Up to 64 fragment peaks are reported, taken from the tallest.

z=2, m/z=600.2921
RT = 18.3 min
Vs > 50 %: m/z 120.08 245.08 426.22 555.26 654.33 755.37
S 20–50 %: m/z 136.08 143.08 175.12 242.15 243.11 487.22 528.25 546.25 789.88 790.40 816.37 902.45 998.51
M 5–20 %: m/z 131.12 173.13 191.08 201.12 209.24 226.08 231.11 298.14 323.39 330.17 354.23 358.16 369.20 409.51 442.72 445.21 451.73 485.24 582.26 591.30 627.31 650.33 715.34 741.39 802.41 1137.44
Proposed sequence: (pyro)-ESVFTVEGGHR, probability 0.75
Peak annotations: 120.08 [imm. F], 173.13 [int(TV-CO)], 175.12 [y1], 201.12 [int(TV)], 298.14 [b3], 369.20 [y3], 426.22 [y4], 442.72 [y8-H2O++], 445.21 [b4], 451.73 [y8++], 528.25 [b5-H2O], 546.25 [b5], 555.26 [y5], 591.30 [precursor-H2O++], 627.31 [b6-H2O], 654.33 [y6], 755.37 [y7], 902.45 [y8]

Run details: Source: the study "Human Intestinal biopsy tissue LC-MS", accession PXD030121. The sample was prepared from Homo sapiens. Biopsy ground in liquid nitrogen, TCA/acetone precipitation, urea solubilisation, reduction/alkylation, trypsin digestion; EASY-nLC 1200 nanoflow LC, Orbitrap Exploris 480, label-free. Experimental condition: material: colon biopsy tissue; clinical group: severe ulcerative colitis; treatment: none (no infliximab history). The peptides result from digestion with trypsin. The mass spectrometer used was Orbitrap Exploris 480, with HCD as the fragmentation method.